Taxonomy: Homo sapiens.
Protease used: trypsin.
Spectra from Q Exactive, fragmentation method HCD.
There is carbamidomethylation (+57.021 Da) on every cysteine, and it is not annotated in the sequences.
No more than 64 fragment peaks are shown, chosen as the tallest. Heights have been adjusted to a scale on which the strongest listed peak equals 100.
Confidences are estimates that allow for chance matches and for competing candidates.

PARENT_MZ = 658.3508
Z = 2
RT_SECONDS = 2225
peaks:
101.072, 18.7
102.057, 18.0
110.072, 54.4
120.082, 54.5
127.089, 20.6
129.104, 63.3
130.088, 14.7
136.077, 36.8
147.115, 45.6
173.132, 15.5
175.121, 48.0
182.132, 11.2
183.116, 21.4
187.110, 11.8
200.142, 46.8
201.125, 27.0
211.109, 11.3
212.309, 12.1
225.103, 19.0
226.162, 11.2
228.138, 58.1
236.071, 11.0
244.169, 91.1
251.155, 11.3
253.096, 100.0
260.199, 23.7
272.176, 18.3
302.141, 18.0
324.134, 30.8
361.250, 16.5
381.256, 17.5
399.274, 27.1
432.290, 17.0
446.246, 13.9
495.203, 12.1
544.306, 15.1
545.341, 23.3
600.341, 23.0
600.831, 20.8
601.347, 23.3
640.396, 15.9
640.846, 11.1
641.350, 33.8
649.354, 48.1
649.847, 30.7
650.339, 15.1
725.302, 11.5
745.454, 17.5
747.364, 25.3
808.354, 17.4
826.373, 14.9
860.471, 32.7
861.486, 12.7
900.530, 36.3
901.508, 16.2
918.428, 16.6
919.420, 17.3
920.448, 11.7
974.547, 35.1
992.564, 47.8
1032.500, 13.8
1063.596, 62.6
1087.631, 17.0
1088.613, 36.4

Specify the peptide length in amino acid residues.
Its length is 12 residues.

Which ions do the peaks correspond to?
mz,ion
175.121,y1 +R
545.341,y5
992.564,y9
1063.596,y10 +A
600.831,y11^2 +H
253.096,b2 +DH
324.134,b3 +A
495.203,b5 +GN
974.547,y9-H2O
225.103,a2
649.354,precursor-H2O^2
649.847,precursor-NH3^2
110.072,H immonium
136.077,Y immonium

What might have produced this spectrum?
DHAGNYIGISLR
Posterior probability: 99%

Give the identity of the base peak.
Ion: b2. m/z: 253.096. Corresponds to the first 2 residues (DH), charge 1+.

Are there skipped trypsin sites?
Zero missed sites.

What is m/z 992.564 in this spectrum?
The identity of the m/z 992.564 peak is y9: the last 9 residues (GNYIGISLR), charge 1+.

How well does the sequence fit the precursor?
The calculated m/z equals 658.3413; accordingly, the error equals +14.4 ppm.